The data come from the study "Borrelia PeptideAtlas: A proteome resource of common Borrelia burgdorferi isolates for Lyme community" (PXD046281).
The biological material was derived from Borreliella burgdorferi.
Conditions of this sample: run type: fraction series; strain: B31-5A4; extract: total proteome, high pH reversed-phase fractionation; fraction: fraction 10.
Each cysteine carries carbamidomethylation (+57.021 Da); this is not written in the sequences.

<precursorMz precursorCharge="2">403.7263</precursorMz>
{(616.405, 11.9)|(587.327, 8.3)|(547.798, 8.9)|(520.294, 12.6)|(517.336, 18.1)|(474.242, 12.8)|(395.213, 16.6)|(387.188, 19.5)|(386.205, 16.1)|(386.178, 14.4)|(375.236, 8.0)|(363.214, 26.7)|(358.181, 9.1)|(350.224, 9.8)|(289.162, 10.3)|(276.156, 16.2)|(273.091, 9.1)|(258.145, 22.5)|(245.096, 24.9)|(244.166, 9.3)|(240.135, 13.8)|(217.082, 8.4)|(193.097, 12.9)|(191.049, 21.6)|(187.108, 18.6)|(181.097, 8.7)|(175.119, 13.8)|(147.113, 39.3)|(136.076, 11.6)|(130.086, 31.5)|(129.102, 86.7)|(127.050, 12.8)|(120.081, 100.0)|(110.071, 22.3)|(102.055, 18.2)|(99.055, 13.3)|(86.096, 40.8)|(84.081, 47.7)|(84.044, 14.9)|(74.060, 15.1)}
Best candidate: AM[+15.9949]ALKEK
Assignment confidence: 99%
Mods: oxidation on M2
Theoretical neutral mass: 805.4368 Da
Precursor error: +1.6 ppm
Matched intensity: 42%
Bond coverage: 3 of 6
Measured neutral mass: 805.438 Da
Peak annotations: y1 at 147.11 | y2 at 276.16 | y4 at 517.34 | y1-18 at 129.10 | y1-17 at 130.09 | y2-18 at 258.15 | precursor-17(2+) at 395.21 | imm E-18 at 84.04 | imm K-17 at 84.08 | imm L/I at 86.10 | imm E at 102.06